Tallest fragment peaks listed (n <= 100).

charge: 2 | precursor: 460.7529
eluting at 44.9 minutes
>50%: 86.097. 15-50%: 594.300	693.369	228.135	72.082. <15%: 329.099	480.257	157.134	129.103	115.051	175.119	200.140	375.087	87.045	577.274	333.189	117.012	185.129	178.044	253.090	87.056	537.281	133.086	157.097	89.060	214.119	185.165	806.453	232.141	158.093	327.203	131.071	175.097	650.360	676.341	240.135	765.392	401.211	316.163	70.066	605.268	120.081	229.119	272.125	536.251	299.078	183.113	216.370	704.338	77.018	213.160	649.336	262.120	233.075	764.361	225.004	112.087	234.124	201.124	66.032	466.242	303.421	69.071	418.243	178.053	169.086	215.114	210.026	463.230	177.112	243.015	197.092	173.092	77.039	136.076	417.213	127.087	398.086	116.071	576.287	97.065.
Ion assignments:
175.119 y1 +R
232.141 y2 +G
333.189 y3 +T
480.257 y4 +F
594.300 y5 +N
693.369 y6 +V
806.453 y7 +I
115.051 b1 +(carb)-A
228.135 b2 +I
327.203 b3 +V
158.093 y1-NH3
215.114 y2-NH3
316.163 y3-NH3
463.230 y4-NH3
576.287 y5-H2O
577.274 y5-NH3
676.341 y6-NH3
87.056 a1
200.140 a2
185.165 int. IV-CO
213.160 int. IV
214.119 int. VN
234.124 int. NF-CO
262.120 int. NF
72.082 immonium V
86.097 immonium L/I
112.087 immonium R-NH3
120.081 immonium F
Best hit: (carb)-AIVNFTGR (confidence 0.90)
Modifications: carbamylation on the N-terminus | Chemical formula: C40H65N13O12 | Matched intensity: 66% | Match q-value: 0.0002 | From protein: Uncharacterized protein (NITINOP_1606, A0A0S4KRE2) | Protein's organism: Candidatus Nitrospira | Residues the ladder does not order: none

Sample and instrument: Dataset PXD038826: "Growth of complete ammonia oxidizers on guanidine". Material from Candidatus Nitrospira inopinata was analysed. Proteins were subjected to digestion with trypsin. The instrument in this experiment was Q Exactive HF; ions were fragmented by HCD.